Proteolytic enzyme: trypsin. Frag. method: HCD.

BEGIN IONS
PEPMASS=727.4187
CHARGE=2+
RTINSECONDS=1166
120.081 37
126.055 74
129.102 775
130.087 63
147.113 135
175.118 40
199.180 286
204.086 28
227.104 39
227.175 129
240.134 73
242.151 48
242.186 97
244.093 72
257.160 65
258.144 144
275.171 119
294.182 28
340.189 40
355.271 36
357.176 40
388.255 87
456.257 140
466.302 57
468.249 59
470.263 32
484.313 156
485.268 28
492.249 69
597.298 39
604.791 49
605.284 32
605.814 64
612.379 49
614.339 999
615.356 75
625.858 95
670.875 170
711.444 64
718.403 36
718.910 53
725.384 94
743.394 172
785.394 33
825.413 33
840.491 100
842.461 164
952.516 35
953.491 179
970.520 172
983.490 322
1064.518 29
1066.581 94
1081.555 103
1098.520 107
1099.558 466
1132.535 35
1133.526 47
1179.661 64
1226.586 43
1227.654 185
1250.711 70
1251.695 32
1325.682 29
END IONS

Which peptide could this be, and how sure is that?
ILKEQVEPEIQK (confidence 99%)

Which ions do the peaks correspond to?
y1-H2O at 129.102, y1-NH3 at 130.087, y1 at 147.113, a2 at 199.180, internal-EP at 227.104, b2 at 227.175, internal-IQ at 242.151, internal-LK at 242.186, y2-H2O at 257.160, y2-NH3 at 258.144, y2 at 275.171, internal-PEI at 340.189, b3 at 355.271, internal-EQV at 357.176, y3 at 388.255, b4-H2O at 466.302, internal-PEIQ at 468.249, b4 at 484.313, internal-KEQV at 485.268, y10-NH3++ at 605.814, b5 at 612.379, y11++ at 670.875, b6 at 711.444, precursor-H2O++ at 718.403, precursor-NH3++ at 718.910, y6-H2O at 725.384, y6 at 743.394, b7 at 840.491, y7 at 842.461, y8-H2O at 952.516, y8-NH3 at 953.491, y8 at 970.520, b9 at 1066.581, y9-H2O at 1081.555, y9 at 1099.558, b10 at 1179.661, y10 at 1227.654

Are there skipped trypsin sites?
1, located after K3.

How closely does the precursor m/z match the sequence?
With a calculated m/z of 727.4167, the error comes to +2.8 ppm.